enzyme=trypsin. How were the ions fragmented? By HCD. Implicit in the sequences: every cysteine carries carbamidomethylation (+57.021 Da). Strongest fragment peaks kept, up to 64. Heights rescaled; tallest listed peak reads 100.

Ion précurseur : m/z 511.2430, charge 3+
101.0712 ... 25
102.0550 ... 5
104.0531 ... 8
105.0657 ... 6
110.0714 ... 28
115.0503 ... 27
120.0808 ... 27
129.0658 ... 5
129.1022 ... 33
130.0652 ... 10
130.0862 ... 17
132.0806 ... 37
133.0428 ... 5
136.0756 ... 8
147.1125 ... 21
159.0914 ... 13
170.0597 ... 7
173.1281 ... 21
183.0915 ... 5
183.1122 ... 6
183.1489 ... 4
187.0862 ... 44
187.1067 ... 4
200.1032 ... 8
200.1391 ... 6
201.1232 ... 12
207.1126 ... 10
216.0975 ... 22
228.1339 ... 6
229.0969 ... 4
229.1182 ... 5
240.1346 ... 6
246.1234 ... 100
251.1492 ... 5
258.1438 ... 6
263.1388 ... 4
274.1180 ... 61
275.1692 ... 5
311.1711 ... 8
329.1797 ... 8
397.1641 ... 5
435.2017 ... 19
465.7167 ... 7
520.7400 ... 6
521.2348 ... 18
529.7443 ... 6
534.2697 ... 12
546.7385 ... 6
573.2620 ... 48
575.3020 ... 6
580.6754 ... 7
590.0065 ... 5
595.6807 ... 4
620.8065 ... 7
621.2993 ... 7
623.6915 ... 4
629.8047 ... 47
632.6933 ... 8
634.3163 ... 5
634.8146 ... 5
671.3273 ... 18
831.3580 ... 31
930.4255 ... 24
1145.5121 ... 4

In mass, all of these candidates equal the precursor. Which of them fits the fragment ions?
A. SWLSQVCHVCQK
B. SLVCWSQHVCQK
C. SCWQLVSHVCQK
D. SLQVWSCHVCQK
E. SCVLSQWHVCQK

(A)
Matched b and y ions by option: 13 for A, 6 for B, 5 for C, 8 for D and 5 for E.

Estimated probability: 99%
What each peak is: 101.0712 Imm-Q; 110.0714 Imm-H; 129.1022 y1-H2O; 130.0862 y1-NH3; 133.0428 Imm-C(cam); 147.1125 y1; 159.0914 Imm-W; 173.1281 int LS-CO; 183.1122 int LS-H2O; 200.1391 int QV-CO; 201.1232 int LS; 216.0975 int SQ; 228.1339 int QV; 246.1234 a2; 258.1438 y2-NH3; 274.1180 b2; 275.1692 y2; 311.1711 int LSQ-H2O; 329.1797 int LSQ; 397.1641 int VCH; 435.2017 y3; 465.7167 y7 2+; 521.2348 y8-NH3 2+; 529.7443 y8 2+; 534.2697 y4; 573.2620 y9 2+; 629.8047 y10 2+; 671.3273 y5; 831.3580 y6; 930.4255 y7; 1145.5121 y9